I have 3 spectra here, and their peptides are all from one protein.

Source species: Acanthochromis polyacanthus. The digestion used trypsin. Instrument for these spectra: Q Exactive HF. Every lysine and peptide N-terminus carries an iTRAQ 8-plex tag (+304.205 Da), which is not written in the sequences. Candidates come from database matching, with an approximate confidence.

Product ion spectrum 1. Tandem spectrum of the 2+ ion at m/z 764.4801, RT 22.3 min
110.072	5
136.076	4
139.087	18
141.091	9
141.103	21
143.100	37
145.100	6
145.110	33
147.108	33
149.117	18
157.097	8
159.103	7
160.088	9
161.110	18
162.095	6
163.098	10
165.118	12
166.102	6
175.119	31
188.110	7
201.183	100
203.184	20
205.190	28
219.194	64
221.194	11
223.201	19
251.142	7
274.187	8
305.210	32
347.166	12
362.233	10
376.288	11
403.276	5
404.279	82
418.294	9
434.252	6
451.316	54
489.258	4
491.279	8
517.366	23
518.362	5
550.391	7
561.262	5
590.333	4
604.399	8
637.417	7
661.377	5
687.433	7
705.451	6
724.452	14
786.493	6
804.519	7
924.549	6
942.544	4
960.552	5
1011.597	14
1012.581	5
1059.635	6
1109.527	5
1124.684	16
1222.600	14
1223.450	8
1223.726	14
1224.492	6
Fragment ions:
305.210 intact tag
376.288 a1
404.279 b1
451.316 y1
517.366 b2
550.391 y2
604.399 b3
637.417 y3
687.433 b4-H2O
705.451 b4
724.452 y4
786.493 b5-H2O
804.519 b5
924.549 y6
960.552 b7-H2O
1011.597 y7
1059.635 b8-H2O
1124.684 y8
Rank 1: VISTVSSVK
Probability: 0.99

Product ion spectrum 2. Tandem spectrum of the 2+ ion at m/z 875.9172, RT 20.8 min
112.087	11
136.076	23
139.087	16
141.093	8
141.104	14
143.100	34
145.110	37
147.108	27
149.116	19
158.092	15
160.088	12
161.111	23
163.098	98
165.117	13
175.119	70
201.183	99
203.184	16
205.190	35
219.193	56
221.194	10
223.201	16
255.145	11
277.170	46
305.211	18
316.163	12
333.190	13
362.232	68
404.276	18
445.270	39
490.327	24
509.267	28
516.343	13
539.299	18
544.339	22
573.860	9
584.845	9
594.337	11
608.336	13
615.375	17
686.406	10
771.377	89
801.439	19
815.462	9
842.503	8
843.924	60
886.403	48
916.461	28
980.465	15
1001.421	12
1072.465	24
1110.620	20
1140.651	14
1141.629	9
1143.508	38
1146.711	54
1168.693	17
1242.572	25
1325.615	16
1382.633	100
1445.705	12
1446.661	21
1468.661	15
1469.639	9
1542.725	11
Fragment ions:
112.087 imm(R-NH3)
136.076 imm(Y)
158.092 y1-NH3
175.119 y1
305.211 intact tag
316.163 y3-NH3
333.190 y3
362.232 b1
445.270 b2-CH4SO
509.267 b2
544.339 b3-CH4SO
608.336 b3
615.375 b4-CH4SO
771.377 y6
801.439 b6-CH4SO
843.924 precursor-CH4SO 2+
886.403 y7
916.461 b7-CH4SO
980.465 b7
1001.421 y8
1072.465 y9
1143.508 y10
1242.572 y11
1325.615 y12-CH4SO
Rank 1: GM(ox)VAADDFYQGTR
Probability: 0.99

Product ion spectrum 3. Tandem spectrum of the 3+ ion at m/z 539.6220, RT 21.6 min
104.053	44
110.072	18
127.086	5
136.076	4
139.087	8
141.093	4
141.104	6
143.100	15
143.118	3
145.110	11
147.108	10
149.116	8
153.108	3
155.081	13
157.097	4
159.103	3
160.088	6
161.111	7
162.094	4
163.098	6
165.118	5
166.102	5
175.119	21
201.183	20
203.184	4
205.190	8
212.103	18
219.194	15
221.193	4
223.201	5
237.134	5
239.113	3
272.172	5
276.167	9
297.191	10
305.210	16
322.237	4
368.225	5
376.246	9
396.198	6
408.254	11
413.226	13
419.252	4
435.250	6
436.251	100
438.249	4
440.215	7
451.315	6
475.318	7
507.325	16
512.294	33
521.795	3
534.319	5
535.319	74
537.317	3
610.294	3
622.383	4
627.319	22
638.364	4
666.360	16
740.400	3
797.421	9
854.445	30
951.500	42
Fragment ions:
104.053 imm(M)
110.072 imm(H)
127.086 internal PG-CO
155.081 internal PG
175.119 y1
212.103 internal PGG
237.134 internal VH
239.113 internal HT
276.167 y2
305.210 intact tag
396.198 y3-NH3
408.254 a1
413.226 y3
436.251 b1
440.215 internal PGGID
507.325 a2
512.294 y4
535.319 b2
610.294 y5-NH3
627.319 y5
638.364 a3
666.360 b3
740.400 y6
797.421 y7
854.445 y8
951.500 y9
Rank 1: MVMPGGIDVHTR
Probability: 0.99

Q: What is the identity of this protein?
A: Dihydropyrimidinase-related protein 2 (A0A3Q1EW07).

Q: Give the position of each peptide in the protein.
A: MVMPGGIDVHTR (65-76), GMVAADDFYQGTR (83-95), VISTVSSVK (513-521).

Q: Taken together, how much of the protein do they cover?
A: 34 out of 579 residues (6%).